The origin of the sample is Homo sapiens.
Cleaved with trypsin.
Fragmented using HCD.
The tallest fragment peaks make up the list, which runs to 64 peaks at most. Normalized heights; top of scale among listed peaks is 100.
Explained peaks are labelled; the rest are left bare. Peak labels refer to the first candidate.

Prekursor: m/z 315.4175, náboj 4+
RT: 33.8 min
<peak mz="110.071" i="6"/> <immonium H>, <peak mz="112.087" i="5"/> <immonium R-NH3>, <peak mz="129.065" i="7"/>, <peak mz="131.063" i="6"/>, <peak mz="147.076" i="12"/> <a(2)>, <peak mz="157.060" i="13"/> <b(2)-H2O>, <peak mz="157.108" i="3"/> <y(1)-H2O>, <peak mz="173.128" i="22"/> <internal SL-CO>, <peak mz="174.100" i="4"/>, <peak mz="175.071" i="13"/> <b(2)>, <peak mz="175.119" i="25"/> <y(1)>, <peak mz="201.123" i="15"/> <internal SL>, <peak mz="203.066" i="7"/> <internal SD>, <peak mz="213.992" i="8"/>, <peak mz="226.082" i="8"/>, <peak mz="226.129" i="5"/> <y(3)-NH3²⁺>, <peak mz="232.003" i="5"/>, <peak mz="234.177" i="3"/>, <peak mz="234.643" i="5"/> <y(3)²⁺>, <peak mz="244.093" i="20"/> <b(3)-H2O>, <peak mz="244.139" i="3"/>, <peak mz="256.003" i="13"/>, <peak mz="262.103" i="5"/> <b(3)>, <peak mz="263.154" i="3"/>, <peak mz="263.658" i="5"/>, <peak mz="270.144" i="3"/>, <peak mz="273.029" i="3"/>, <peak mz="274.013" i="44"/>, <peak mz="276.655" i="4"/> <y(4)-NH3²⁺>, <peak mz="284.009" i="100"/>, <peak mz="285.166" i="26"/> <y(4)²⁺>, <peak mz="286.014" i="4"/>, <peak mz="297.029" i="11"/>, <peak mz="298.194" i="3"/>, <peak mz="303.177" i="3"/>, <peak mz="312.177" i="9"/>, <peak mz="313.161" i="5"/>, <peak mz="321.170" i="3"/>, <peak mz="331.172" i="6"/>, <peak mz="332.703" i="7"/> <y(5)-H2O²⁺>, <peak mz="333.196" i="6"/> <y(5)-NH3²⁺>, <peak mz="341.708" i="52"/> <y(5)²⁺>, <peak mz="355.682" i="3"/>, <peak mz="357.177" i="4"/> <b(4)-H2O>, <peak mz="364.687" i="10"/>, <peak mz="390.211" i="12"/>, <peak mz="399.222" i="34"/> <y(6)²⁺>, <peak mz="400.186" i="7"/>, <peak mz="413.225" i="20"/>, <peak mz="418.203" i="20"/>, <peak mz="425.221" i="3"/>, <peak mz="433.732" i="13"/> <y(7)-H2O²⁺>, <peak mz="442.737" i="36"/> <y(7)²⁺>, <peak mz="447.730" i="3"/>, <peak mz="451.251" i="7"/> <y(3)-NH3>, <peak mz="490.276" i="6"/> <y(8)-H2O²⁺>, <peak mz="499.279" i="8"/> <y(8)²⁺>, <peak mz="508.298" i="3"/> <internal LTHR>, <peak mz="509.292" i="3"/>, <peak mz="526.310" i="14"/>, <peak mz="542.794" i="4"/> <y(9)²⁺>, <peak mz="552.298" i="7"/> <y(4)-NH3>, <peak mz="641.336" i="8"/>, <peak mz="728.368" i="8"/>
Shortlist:
1) SSSLSDLTHRR: secure
Modified residues: none
Theoretical neutral mass: 1257.6426 Da
Precursor error: -1.3 ppm
Matched intensity: 50%
Backbone bonds with an ion: 8 of 10
Taxon: Homo sapiens